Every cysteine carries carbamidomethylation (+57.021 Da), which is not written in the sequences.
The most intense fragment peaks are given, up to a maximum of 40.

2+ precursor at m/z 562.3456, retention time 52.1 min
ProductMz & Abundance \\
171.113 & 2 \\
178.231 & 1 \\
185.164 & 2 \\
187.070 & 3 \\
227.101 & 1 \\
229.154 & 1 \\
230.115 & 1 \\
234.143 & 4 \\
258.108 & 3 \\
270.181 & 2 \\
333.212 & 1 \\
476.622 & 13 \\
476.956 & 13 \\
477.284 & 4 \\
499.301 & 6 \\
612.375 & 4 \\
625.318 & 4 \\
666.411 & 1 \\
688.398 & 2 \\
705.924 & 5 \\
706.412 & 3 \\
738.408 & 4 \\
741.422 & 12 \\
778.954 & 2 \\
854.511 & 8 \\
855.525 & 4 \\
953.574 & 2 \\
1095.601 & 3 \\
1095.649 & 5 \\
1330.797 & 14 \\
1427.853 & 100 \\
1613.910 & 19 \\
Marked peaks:
171.113	b2
270.181	b3
477.284	y8²⁺
499.301	y4
612.375	y5
741.422	y6
854.511	y7
953.574	y8
Putative peptide: VAVIELPINR (near certain)
PTMs: none
Molecular formula: C51H90N14O14
Share of listed intensity explained: 16%
Backbone bonds with an ion: 5 of 9
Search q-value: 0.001
Protein match: Importin subunit beta (Fs(2)Ket, O18388)
Order taken from the database: V1-A2, P7-R10

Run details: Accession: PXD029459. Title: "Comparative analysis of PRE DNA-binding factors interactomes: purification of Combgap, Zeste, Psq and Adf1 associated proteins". The sample material stems from Drosophila melanogaster. Sample details: strain: S2 cells; material: nuclear extract; extract: immunoprecipitation eluate. The digest was prepared with trypsin. The instrument in this experiment was Orbitrap Fusion Lumos.